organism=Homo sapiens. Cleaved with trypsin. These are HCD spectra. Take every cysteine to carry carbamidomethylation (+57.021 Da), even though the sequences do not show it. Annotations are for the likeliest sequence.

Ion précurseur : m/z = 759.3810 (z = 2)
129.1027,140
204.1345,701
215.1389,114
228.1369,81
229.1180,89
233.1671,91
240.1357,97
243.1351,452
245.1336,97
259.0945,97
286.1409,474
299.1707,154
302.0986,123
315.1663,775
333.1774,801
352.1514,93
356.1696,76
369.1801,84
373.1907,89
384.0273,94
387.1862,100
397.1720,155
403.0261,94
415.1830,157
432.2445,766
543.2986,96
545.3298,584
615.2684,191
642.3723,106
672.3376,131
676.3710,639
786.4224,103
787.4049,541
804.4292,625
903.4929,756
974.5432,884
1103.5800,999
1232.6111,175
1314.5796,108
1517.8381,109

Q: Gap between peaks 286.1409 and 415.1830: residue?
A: The spacing of 129.0421 matches glutamate (E), whose residue mass is 129.0426.

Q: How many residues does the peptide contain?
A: Its length is 14 residues.

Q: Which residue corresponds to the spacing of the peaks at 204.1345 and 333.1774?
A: Observed difference: 129.0429. Matching residue: glutamate (E). Residue mass: 129.0426.

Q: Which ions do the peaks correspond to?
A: 204.1345 y(2) +GK, 333.1774 y(3) +E, 432.2445 y(4) +V, 545.3298 y(5) +L, 676.3710 y(6) +M, 804.4292 y(7) +Q, 903.4929 y(8) +V, 974.5432 y(9) +A, 1103.5800 y(10) +E, 1232.6111 y(11) +E, 286.1409 b(3) +GDL, 415.1830 b(4) +E, 615.2684 b(6) +EA, 129.1027 y(1)-H2O, 315.1663 y(3)-H2O, 786.4224 y(7)-H2O, 787.4049 y(7)-NH3, 397.1720 b(4)-H2O, 387.1862 a(4), 215.1389 internal-LE-CO, 228.1369 internal-VQ, 229.1180 internal-DL, 243.1351 internal-LE, 245.1336 internal-ML, 259.0945 internal-EE, 299.1707 internal-AVQ, 373.1907 internal-QML

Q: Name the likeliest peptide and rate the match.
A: GDLEEAVQMLVEGK
Certainty: firm, 99%

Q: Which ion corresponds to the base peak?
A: mz=1103.5800; ion=y(10); description=the last 10 residues (EAVQMLVEGK), charge 1+

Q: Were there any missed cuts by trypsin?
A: No site was missed.

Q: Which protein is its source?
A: CUE domain-containing protein 2 (CUEDC2, Q9H467), residues 173 to 186.

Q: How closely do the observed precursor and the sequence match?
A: The calculated m/z is 759.3794, so the error is +2.1 ppm.